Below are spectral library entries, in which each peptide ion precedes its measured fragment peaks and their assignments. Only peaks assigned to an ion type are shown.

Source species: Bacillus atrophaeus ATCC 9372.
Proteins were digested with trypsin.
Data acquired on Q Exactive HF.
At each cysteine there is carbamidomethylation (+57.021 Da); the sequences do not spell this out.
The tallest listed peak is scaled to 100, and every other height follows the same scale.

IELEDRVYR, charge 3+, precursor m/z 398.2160
84.045   8 = Imm-E-H2O
86.097   100 = Imm-L/I
102.055   6 = Imm-E
136.075   13 = Imm-Y
175.119   19 = y1+
215.137   13 = a2+
243.133   7 = b2+
297.179   7 = y4++
354.693   10 = y5++
475.756   31 = y7++
531.274   10 = y8-H2O++
540.278   38 = y8++
ID confidence: 98%

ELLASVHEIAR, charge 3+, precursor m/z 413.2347
86.097   100 = Imm-L/I
102.055   5 = a1+
110.071   18 = Imm-H
157.134   8 = internal-LA-CO
175.119   10 = y1+
185.127   9 = internal-LA
215.139   27 = a2+
225.122   10 = b2-H2O+
243.132   5 = b2+
246.156   5 = y2+
313.173   60 = y5++
338.208   7 = b3-H2O+
359.238   10 = y3+
362.707   11 = y6++
406.224   26 = y7++
432.738   8 = y8-H2O++
441.742   38 = y8++
488.283   28 = y4+
498.282   9 = y9++
625.340   34 = y5+
724.412   5 = y6+
811.437   13 = y7+
882.479   6 = y8+
ID confidence: 99%

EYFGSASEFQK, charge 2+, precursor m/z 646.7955
120.081   100 = Imm-F
129.102   51 = y1-H2O+
130.085   14 = y1-NH3+
136.075   30 = Imm-Y
147.112   17 = y1+
265.117   62 = a2+
293.112   16 = b2+
422.238   19 = y3+
638.313   37 = y5+
796.378   18 = y7+
853.399   44 = y8+
1000.464   30 = y9+
ID confidence: 99%

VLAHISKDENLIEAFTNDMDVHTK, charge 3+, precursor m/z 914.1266
213.159   19 = b2+
248.159   18 = y2+
367.208   21 = y3-H2O+
385.219   44 = y3+
421.254   39 = b4+
484.287   39 = y4+
506.344   14 = a5+
534.339   40 = b5+
545.781   18 = b10-NH3++
554.290   21 = b10++
601.825   16 = b11-H2O++
602.318   42 = b11-NH3++
610.833   30 = b11++
621.366   16 = b6+
723.378   13 = b13-NH3++
730.358   24 = y6+
731.899   20 = b13++
767.409   34 = b14++
845.391   24 = y7+
959.420   47 = y8+
1060.474   100 = y9+
1107.578   22 = b10+
1190.519   18 = y10-NH3+
1207.535   89 = y10+
1220.660   23 = b11+
1278.571   75 = y11+
1333.730   17 = b12+
1389.588   25 = y12-H2O+
1407.612   75 = y12+
1520.687   26 = y13+
ID confidence: 99%